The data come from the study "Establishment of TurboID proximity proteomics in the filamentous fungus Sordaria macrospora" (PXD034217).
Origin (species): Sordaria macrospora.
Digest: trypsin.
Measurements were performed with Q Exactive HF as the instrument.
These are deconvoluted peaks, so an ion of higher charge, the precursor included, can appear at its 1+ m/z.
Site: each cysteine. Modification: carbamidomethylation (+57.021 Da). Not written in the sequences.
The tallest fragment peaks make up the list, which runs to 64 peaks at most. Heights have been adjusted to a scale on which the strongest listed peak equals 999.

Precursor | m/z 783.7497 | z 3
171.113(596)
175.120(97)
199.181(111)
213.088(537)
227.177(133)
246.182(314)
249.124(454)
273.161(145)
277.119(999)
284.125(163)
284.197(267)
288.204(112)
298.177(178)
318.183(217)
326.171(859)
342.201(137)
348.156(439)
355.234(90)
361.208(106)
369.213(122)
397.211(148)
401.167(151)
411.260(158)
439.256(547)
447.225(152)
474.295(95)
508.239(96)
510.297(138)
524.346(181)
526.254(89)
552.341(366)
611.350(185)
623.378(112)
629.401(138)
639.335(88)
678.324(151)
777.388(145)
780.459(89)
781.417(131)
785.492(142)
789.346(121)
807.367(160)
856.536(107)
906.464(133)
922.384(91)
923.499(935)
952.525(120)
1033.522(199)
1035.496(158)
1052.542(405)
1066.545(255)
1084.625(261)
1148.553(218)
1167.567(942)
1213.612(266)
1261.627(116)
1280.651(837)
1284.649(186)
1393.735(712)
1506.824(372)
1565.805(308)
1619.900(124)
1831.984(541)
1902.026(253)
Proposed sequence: AVFEAPDILLLDEPTNHLDVK, 99%
Modifications: none | Formula: C107H169N25O34 | Explained intensity: 55% | Bond coverage: 15 of 20 | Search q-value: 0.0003 | Measured neutral mass: 2348.227 Da | Order taken from the database: A1-V2, P6-D7, P14-N16, V20-K21
Matched peaks:
246.182	y2
361.208	y3
474.295	y4
611.350	y5
923.499	y8
1052.542	y9
1167.567	y10
1280.651	y11
1393.735	y12
1506.824	y13
1619.900	y14
1831.984	y16
171.113	b2
318.183	b3
447.225	b4
906.464	y8-NH3
284.125	int. APD
326.171	int. PDI
342.201	int. DIL
348.156	int. FEA
397.211	int. APDI
439.256	int. PDIL
552.341	int. PDILL
678.324	int. PTNHLD